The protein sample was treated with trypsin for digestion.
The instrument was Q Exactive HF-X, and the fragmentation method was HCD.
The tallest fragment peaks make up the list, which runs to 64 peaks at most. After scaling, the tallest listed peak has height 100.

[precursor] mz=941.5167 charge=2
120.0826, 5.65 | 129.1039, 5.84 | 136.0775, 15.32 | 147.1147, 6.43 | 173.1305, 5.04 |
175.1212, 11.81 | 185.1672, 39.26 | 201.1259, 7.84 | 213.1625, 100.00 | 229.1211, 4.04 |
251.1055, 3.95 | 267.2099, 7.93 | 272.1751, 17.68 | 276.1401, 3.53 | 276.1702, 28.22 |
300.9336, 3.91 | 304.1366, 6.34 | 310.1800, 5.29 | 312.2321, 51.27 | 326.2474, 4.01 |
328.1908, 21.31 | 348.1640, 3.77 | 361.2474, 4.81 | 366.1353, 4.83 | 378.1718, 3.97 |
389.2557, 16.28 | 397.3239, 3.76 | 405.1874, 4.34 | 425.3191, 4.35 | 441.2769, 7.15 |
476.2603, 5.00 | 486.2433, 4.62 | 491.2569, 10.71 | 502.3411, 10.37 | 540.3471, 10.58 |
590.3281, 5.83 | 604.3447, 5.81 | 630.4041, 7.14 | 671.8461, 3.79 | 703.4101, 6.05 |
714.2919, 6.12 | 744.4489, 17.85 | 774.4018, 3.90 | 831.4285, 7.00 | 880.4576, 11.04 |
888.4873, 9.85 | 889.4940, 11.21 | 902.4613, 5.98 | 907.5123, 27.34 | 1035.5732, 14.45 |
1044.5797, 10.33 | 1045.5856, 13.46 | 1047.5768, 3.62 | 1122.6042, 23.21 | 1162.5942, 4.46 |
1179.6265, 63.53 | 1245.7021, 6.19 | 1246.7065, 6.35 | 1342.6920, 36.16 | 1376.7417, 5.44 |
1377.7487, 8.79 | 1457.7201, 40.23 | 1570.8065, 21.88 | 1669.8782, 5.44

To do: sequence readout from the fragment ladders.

The precursor at m/z 941.5167, charge 2+, has a neutral mass of 1881.019 Da.

The y series is read from the C-terminus and starts from water plus a proton (19.018):
y1 175.1212: +156.1034 = R
y2 276.1702: +101.0490 = T
y3 389.2557: +113.0855 = L/I
y4 502.3411: +113.0854 = L/I
y5 630.4041: +128.0630 = Q
y6 744.4489: +114.0448 = N
y7 907.5123: +163.0634 = Y
y8 1035.5732: +128.0609 = Q
y9 1122.6042: +87.0310 = S
y10 1179.6265: +57.0223 = G
y11 1342.6920: +163.0655 = Y
y12 1457.7201: +115.0281 = D
y13 1570.8065: +113.0864 = L/I
y14 1669.8782: +99.0717 = V
What remains between the final y ion and the whole peptide (MH+)? 212.15 = a gap consistent with L/I + V

b ladder (N-terminus first), start = proton (1.007):
b2 213.1625: +212.1552 = a gap consistent with L/I + V
b3 312.2321: +99.0696 = V
b4 425.3191: +113.0870 = L/I
b5 540.3471: +115.0280 = D
b6 703.4101: +163.0630 = Y

These singly charged ions give only part of the sequence: <gap 212.1552>VLDYGSQYNQLLTR. Leu and Ile weigh the same, so both are written L.

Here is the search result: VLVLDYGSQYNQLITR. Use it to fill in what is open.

The gap of 212.1552 is VL, calculated 212.152.
Calculated mass 1881.000 Da; observed 1881.019 Da.

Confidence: confident, 99%
Fragment ions: {"213.1625": "b2", "1179.6265": "y10", "312.2321": "b3", "1457.7201": "y12", "185.1672": "a2", "1342.6920": "y11", "276.1702": "y2", "907.5123": "y7", "1122.6042": "y9", "1570.8065": "y13", "328.1908": "VLD internal", "744.4489": "y6", "389.2557": "y3", "136.0775": "immonium Y", "1035.5732": "y8", "175.1212": "y1", "889.4940": "y7-H2O", "491.2569": "VLDY internal", "540.3471": "b5", "502.3411": "y4", "441.2769": "LVLD internal", "630.4041": "y5", "703.4101": "b6", "1669.8782": "y14", "1162.5942": "y10-NH3", "425.3191": "b4", "229.1211": "LD internal", "326.2474": "LVL internal", "671.8461": "y11++", "397.3239": "a4"}
Probable co-eluting peptide: SIM[Oxidation]GVMSLGVGQGADVTIK, 2+, precursor 940.00. Ions: y1 147.1147, b2 201.1259, b3 348.1640, y3 361.2474, b4 405.1874, y9 888.4873, y11 1044.5797